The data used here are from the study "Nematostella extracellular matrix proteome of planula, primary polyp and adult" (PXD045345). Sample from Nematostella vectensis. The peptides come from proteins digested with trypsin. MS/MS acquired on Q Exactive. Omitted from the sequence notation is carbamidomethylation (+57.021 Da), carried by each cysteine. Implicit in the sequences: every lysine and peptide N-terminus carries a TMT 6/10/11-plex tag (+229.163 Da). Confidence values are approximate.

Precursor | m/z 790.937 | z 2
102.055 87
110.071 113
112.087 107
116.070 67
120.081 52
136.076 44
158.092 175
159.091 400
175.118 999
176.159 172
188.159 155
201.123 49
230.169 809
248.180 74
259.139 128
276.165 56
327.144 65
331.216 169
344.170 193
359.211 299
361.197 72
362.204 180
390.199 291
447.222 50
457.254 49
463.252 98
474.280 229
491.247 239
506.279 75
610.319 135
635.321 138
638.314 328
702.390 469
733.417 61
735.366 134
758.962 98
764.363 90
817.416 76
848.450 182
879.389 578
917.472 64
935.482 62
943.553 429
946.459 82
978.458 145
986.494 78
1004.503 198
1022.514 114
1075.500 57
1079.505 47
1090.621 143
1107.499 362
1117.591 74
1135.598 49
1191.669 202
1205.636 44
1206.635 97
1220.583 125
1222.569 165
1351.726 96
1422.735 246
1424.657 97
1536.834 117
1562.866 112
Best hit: CTFPLSSLAVTR (almost certain)
Chemical formula: C67[13C]4H118N17[15N]O20S
Theoretical neutral mass: 1579.8595 Da
Intensity explained: 50%
Cleavages seen: 11 of 11
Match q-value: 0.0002
Precursor neutral mass: 1579.859 Da
Ions assigned: y1 at 175.118, whole tag at 230.169, y9 at 943.553, b3 at 638.314, b1 at 390.199, b2 at 491.247, y11 at 1191.669, b7-H2O at 1004.503, b5 at 848.450, a1 at 362.204, y1-NH3 at 158.092, y10 at 1090.621, a3 at 610.319, b4 at 735.366, y2-NH3 at 259.139, b7 at 1022.514, immonium R-NH3 at 112.087, a2 at 463.252, b9 at 1206.635, b8-H2O at 1117.591, b6-H2O at 917.472, b6 at 935.482, y7 at 733.417, y2 at 276.165, immonium F at 120.081, int LS at 201.123, b8 at 1135.598